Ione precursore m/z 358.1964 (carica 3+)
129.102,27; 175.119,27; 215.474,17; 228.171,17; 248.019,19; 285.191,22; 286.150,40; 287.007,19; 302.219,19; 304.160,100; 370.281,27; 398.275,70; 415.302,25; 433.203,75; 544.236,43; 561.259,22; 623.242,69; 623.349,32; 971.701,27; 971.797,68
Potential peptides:
1) KVGINQEER 99%
PTMs: none
Molecular formula: C44H77N15O16
Calculated monoisotopic mass: 1071.5673 Da
Bond coverage: 7 of 8
From protein: Uncharacterized protein (SS50377_16654, V6LGF9)
Protein's organism: Spironucleus salmonicida
Observed mass: 1071.567 Da
Order not shown by the fragments: K1-V2
Peak assignments:
mz,ion
175.119,y1
228.171,b2
285.191,b3
286.150,y2-H2O
304.160,y2
370.281,a4
398.275,b4
433.203,y3
544.236,y4-NH3
561.259,y4
623.349,b6-NH3

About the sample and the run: The sample analysed here came from Spironucleus salmonicida. Experimental condition: extract: native anti-HA co-immunoprecipitation eluate. The proteins underwent trypsin digestion. Source instrument: Orbitrap Fusion Lumos.